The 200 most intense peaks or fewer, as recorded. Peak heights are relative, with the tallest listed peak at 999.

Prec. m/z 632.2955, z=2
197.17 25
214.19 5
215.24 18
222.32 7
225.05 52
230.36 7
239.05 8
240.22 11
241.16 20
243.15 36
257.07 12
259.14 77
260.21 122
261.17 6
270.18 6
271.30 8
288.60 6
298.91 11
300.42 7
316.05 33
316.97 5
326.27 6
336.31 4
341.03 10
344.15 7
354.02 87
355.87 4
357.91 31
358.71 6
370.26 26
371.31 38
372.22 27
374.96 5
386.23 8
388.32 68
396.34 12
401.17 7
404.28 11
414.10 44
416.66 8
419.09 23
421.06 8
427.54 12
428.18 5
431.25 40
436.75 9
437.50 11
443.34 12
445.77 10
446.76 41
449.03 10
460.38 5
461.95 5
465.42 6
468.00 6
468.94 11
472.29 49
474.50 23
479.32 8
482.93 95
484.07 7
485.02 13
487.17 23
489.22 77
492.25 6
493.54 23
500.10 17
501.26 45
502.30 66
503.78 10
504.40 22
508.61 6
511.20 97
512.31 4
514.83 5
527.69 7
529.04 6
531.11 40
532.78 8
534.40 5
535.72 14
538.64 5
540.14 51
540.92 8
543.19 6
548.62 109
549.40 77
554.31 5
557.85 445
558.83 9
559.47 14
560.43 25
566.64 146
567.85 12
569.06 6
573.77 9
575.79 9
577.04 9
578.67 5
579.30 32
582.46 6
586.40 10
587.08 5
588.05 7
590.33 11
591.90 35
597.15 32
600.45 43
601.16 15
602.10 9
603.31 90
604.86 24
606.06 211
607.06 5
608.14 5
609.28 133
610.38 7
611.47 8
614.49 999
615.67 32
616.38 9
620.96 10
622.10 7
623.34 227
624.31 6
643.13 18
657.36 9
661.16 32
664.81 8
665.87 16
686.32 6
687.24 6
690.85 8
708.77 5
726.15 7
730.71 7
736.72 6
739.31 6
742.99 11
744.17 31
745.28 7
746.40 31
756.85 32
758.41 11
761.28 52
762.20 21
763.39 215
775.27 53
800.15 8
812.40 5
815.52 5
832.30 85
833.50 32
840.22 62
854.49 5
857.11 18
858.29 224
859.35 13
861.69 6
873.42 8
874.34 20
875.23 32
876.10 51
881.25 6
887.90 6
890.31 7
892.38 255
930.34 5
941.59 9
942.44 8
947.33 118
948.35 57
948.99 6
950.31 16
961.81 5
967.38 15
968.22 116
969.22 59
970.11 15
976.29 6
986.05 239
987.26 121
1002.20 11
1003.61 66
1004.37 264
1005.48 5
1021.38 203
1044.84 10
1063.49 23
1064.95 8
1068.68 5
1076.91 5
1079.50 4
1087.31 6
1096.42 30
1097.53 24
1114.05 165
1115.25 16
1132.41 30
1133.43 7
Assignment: ELEEC(cam)NTQKI
Reliability: 99%
PTMs: carbamidomethylation on C5
Formula: C51H86N14O21S
Precursor error: -3.8 ppm
Residues whose order the peaks leave open: E1-L2
What each peak is: b2-H2O at 225.05, y2 at 260.21, b3-H2O at 354.02, y3-H2O at 370.26, y3 at 388.32, y4-NH3 at 472.29, y4 at 489.22, b4 at 501.26, y8^2+ at 511.20, b9-H2O^2+ at 557.85, b9^2+ at 566.64, y5 at 603.31, precursor-H2O^2+ at 623.34, b5 at 661.16, y6-NH3 at 746.40, y6 at 763.39, b6 at 775.27, b7-H2O at 858.29, b7-H2O M+1 at 859.35, y7-H2O at 874.34, y7 at 892.38, b8 at 1004.37, b8 M+1 at 1005.48, y8 at 1021.38, b9 at 1132.41, b9 M+1 at 1133.43

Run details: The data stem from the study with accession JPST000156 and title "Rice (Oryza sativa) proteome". Sample source (organism): Oryza sativa. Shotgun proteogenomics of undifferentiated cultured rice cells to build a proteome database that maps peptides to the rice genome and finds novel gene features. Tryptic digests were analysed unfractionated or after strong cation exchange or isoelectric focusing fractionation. The sample: material: undifferentiated cultured cells; extract: tryptic digest; fraction: IEF fraction 1. The peptides come from proteins digested with trypsin. The mass spectrometer was LTQ Orbitrap. Fragments were measured at unit resolution, so match them within 0.5 m/z.